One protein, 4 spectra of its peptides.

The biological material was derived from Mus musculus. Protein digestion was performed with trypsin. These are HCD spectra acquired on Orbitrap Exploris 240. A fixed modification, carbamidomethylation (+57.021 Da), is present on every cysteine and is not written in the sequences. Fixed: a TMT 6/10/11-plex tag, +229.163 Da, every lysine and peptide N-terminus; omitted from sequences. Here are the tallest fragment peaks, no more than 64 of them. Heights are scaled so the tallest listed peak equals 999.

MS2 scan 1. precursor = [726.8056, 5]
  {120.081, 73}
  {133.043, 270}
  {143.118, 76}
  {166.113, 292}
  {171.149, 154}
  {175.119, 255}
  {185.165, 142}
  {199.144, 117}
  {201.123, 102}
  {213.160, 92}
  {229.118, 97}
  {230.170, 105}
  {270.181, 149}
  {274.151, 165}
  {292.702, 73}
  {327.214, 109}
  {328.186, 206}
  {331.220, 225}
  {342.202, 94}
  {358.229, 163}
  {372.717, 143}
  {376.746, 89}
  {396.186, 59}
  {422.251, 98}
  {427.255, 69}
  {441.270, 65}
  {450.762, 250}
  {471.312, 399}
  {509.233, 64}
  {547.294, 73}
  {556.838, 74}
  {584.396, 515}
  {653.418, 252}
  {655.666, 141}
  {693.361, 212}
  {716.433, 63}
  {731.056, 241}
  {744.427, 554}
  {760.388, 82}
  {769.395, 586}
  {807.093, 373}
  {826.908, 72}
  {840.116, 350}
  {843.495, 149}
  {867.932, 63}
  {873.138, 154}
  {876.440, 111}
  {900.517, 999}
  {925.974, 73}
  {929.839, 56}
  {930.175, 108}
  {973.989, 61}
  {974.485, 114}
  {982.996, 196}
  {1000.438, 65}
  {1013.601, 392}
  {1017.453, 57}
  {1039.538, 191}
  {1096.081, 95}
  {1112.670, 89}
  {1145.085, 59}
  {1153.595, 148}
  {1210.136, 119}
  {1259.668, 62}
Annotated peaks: 175.119 = y1 +R, 331.220 = y2 +R, 166.113 = y2++, 547.294 = y4 +TD, 274.151 = y4++, 396.186 = y6++ +ED, 1017.453 = y8 +PE, 509.233 = y8++, 769.395 = y10++ +KY, 826.908 = y11++ +D, 876.440 = y12++ +V, 925.974 = y13++ +V, 982.996 = y14++ +N, 655.666 = y14+++, 1039.538 = y15++ +I, 693.361 = y15+++, 1096.081 = y16++ +I, 731.056 = y16+++, 1153.595 = y17++ +D, 1210.136 = y18++ +L, 807.093 = y18+++, 1259.668 = y19++ +V, 840.116 = y19+++, 873.138 = y20+++ +V, 929.839 = y22+++ +GL, 358.229 = b1 +Q, 471.312 = b2 +I, 584.396 = b3 +L, 744.427 = b4 +C, 843.495 = b5 +V, 900.517 = b6 +G, 1013.601 = b7 +L, 1112.670 = b8 +V, 1000.438 = y8-NH3, 760.388 = y10-H2O++, 867.932 = y12-NH3++, 973.989 = y14-H2O++, 974.485 = y14-NH3++, 1145.085 = y17-NH3++, 716.433 = a4, 171.149 = internal-VV-CO, 185.165 = internal-LV-CO, 199.144 = internal-VV, 201.123 = internal-LD-CO, 213.160 = internal-LV, 229.118 = internal-LD, 270.181 = internal-VGL, 328.186 = internal-VLD, 342.202 = internal-LDI, 427.255 = internal-VVLD, 441.270 = internal-VLDI, 133.043 = immonium C(cam), 230.170 = cleaved tag, 930.175 = y22+++ 13C
First choice: QILCVGLVVLDIINVVDKYPEEDTDRR
P(correct): 0.99

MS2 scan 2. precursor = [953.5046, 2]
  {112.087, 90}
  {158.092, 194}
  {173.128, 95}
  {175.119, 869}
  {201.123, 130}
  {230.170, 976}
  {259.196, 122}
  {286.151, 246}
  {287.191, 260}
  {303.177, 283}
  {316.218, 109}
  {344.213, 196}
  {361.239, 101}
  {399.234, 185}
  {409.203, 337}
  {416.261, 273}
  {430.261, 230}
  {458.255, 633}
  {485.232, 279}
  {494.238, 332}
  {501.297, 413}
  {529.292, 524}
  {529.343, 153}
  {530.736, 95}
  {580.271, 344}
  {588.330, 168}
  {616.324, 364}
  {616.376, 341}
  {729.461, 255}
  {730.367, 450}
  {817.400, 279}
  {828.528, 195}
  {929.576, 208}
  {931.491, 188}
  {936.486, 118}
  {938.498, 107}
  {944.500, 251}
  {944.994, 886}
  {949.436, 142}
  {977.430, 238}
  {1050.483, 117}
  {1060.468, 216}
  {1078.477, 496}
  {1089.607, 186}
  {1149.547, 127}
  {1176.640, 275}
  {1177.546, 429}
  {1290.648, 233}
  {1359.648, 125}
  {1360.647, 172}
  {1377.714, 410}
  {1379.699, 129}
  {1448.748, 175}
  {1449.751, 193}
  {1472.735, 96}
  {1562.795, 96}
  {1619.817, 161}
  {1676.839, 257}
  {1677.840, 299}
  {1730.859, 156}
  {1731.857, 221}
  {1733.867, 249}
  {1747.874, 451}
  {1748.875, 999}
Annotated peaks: 175.119 = y1 +R, 303.177 = y3 +GA, 416.261 = y4 +L, 529.343 = y5 +L, 616.376 = y6 +S, 729.461 = y7 +L, 828.528 = y8 +V, 929.576 = y9 +T, 1089.607 = y10 +C, 1176.640 = y11 +S, 1377.714 = y13 +SN, 1448.748 = y14 +A, 1562.795 = y15 +N, 1619.817 = y16 +G, 287.191 = b1 +G, 344.213 = b2 +G, 458.255 = b3 +N, 529.292 = b4 +A, 616.324 = b5 +S, 730.367 = b6 +N, 817.400 = b7 +S, 977.430 = b8 +C, 1078.477 = b9 +T, 1177.546 = b10 +V, 158.092 = y1-NH3, 286.151 = y3-NH3, 399.234 = y4-NH3, 1060.468 = b9-H2O, 1359.648 = b12-H2O, 1360.647 = b12-NH3, 1472.735 = b13-H2O, 259.196 = a1, 316.218 = a2, 430.261 = a3, 501.297 = a4, 588.330 = a5, 949.436 = a8, 1050.483 = a9, 1149.547 = a10, 944.500 = parent-H2O++, 944.994 = parent-NH3++, 173.128 = internal-TV-CO, 201.123 = internal-TV, 112.087 = immonium R-NH3, 230.170 = cleaved tag, 1449.751 = y14 13C
First choice: GGNASNSCTVLSLLGAR
P(correct): 0.99

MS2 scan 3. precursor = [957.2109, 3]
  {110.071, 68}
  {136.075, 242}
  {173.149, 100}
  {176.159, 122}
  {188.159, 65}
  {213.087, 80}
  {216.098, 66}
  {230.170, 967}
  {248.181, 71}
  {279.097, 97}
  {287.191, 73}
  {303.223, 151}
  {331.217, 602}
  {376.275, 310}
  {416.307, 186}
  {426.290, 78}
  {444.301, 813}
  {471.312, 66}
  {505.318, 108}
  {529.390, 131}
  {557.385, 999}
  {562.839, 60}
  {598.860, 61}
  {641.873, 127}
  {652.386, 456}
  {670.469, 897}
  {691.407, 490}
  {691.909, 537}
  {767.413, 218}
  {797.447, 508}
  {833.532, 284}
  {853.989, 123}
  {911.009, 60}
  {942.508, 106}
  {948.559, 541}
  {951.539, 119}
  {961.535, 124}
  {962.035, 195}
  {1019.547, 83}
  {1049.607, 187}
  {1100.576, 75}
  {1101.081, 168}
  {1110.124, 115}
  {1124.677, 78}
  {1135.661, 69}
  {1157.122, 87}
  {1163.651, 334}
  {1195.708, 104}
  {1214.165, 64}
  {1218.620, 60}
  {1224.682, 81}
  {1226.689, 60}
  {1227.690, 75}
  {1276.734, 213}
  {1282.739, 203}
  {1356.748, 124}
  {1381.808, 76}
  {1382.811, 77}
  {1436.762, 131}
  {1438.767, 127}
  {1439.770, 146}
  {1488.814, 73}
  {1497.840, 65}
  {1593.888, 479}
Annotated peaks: 376.275 = y1 +K, 505.318 = y2 +E, 652.386 = y3 +F, 767.413 = y4 +D, 1124.677 = y5 +K, 562.839 = y5++, 1195.708 = y6 +A, 1282.739 = y7 +S, 641.873 = y7++, 1381.808 = y8 +V, 691.407 = y8++, 1593.888 = y10 +PD, 797.447 = y10++, 853.989 = y11++ +L, 911.009 = y12++ +N, 961.535 = y13++ +T, 1100.576 = y15++ +YD, 1157.122 = y16++ +L, 331.217 = b1 +T, 444.301 = b2 +I, 557.385 = b3 +I, 670.469 = b4 +L, 833.532 = b5 +Y, 948.559 = b6 +D, 1049.607 = b7 +T, 1163.651 = b8 +N, 1276.734 = b9 +L, 1488.814 = b11 +PD, 426.290 = b2-H2O, 1356.748 = b10-NH3, 303.223 = a1, 416.307 = a2, 529.390 = a3, 1135.661 = a8, 951.539 = parent-NH3+++, 213.087 = internal-PD, 216.098 = internal-TN, 279.097 = internal-YD, 136.075 = immonium Y, 230.170 = cleaved tag, 691.909 = y8++ 13C, 962.035 = y13++ 13C, 1101.081 = y15++ 13C, 1382.811 = y8 13C
First choice: TIILYDTNLPDVSAKDFEK
P(correct): 0.99

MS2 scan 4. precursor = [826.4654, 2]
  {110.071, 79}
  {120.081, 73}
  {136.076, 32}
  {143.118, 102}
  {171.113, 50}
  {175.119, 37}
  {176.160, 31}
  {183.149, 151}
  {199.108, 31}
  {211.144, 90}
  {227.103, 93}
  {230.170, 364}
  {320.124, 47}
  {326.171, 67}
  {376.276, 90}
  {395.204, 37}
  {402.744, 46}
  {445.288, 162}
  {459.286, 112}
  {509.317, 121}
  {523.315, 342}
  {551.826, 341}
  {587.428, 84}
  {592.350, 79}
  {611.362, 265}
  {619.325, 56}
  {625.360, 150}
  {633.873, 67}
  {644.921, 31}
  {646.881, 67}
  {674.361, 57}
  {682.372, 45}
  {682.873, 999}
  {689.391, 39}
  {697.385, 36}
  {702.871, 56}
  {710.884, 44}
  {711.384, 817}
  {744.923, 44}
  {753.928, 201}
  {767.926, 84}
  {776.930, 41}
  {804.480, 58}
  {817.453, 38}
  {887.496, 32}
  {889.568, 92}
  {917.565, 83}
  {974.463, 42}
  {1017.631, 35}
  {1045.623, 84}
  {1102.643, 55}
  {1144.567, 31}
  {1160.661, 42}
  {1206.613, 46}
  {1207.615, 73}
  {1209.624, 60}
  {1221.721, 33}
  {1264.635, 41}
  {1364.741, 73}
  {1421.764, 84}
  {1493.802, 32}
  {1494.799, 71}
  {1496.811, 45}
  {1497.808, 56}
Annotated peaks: 587.428 = b1 +K, 804.480 = b3 +CG, 917.565 = b4 +L, 1045.623 = b5 +Q, 523.315 = b5++, 1102.643 = b6 +G, 551.826 = b6++, 625.360 = b7++ +F, 1364.741 = b8 +D, 682.873 = b8++, 1421.764 = b9 +G, 711.384 = b9++, 767.926 = b10++ +I, 674.361 = b8-NH3++, 702.871 = b9-NH3++, 889.568 = a4, 1017.631 = a5, 817.453 = parent-H2O++, 143.118 = internal-GL-CO, 171.113 = internal-GL, 320.124 = internal-GFD, 120.081 = immonium F, 230.170 = cleaved tag
First choice: KCGLQGFDGIV
P(correct): 0.99

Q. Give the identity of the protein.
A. Ketohexokinase (Khk, P97328).

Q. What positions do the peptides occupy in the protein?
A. QILCVGLVVLDIINVVDKYPEEDTDRR (5-31), GGNASNSCTVLSLLGAR (40-56), TIILYDTNLPDVSAKDFEK (109-127), KCGLQGFDGIV (288-298).

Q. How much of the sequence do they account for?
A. 25% coverage, from 74 of 298 residues.